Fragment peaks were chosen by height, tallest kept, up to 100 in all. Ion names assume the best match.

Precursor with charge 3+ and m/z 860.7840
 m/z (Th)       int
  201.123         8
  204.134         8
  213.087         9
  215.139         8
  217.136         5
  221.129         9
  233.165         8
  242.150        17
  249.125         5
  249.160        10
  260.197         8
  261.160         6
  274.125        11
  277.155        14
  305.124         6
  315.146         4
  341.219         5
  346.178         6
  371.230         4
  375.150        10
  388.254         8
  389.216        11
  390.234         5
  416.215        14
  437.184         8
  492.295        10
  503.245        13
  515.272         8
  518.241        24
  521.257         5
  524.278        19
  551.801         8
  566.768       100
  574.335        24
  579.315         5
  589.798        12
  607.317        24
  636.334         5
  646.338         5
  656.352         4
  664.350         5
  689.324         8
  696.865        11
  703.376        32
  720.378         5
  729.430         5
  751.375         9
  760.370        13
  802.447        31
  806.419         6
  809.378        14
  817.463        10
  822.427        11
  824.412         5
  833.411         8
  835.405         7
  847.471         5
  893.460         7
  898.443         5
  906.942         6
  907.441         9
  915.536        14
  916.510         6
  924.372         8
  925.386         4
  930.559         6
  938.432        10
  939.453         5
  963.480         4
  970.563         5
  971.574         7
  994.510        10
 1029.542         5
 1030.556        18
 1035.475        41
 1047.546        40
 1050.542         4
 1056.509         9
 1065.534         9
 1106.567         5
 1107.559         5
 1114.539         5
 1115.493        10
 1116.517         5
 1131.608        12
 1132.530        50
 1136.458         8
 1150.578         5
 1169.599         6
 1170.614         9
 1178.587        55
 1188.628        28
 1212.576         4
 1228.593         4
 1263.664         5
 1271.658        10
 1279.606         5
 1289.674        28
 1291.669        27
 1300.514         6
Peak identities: {"y2": 260.197, "y3": 388.254, "y4": 574.335, "y5": 703.376, "y6": 802.447, "y7": 915.536, "y8": 1030.556, "y9": 1131.608, "y10": 1188.628, "y11": 1289.674, "b2": 242.150, "b3": 341.219, "b5": 607.317, "b7": 817.463, "b9": 1047.546, "b9^2": 524.278, "b10": 1178.587, "b10^2": 589.798, "b11": 1291.669, "b11^2": 646.338, "b12^2": 696.865, "b15^2": 833.411, "y3-NH3": 371.230, "y10-H2O": 1170.614, "y11-H2O": 1271.658, "y11-H2O^2": 636.334, "b9-H2O": 1029.542, "b9-H2O^2": 515.272, "b15-H2O^2": 824.412, "internal-IT": 215.139, "internal-WQ": 315.146, "internal-MIT": 346.178, "internal-TGTD": 375.150}
Potential peptides:
  LQVEHPITEMITGTDLVEWQIK: high, 99%
Chemical formula: C116H186N28O36S | Calculated mass: 2579.3305 Da | Bond coverage: 16 of 21 | Protein match: Methylcrotonoyl-CoA carboxylase subunit alpha, mitochondrial (PSYICH_LOCUS3773, A0A9P0G5B5) | Organism: Psylliodes chrysocephalus | Measured neutral mass: 2579.330 Da | Residues whose order the peaks leave open: L1-Q2, E4-H5, P6-I7, T8-E9, I21-K22

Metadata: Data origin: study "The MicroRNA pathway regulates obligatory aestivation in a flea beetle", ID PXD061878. The sample material stems from Psylliodes chrysocephalus. Sample conditions: material: whole body, adult females (pool of 4). The protein sample was treated with trypsin for digestion. The instrument in this experiment was Q Exactive; ions were fragmented by HCD.